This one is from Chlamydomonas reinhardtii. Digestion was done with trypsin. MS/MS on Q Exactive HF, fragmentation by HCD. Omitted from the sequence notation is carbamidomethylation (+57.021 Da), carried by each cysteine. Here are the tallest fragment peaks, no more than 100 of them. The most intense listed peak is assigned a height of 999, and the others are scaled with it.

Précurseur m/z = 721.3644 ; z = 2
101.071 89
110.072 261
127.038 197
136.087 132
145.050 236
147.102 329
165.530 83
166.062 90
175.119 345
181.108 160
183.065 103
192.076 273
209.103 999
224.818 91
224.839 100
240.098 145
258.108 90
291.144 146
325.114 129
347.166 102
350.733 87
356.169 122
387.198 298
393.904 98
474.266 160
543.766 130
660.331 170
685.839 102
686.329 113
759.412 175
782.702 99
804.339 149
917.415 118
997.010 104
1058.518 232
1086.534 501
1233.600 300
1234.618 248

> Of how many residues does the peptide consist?
13 amino acid residues.

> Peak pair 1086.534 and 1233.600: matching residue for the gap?
The distance between the peaks is 147.066, which fits the residue mass of phenylalanine (F), 147.068.

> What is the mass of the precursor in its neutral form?
Take the m/z, subtract 1.00728, multiply what remains by 2, and you get 1440.714 Da.

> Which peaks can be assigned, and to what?
m/z 110.072: imm H
m/z 175.119: y1+
m/z 181.108: a2+
m/z 209.103: b2+
m/z 356.169: b3+
m/z 474.266: y4+
m/z 660.331: y6+
m/z 685.839: y12++
m/z 759.412: y7+
m/z 1086.534: y10+
m/z 1233.600: y11+

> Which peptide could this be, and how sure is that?
AHFNNVVADEVAR
Confidence in the match: very high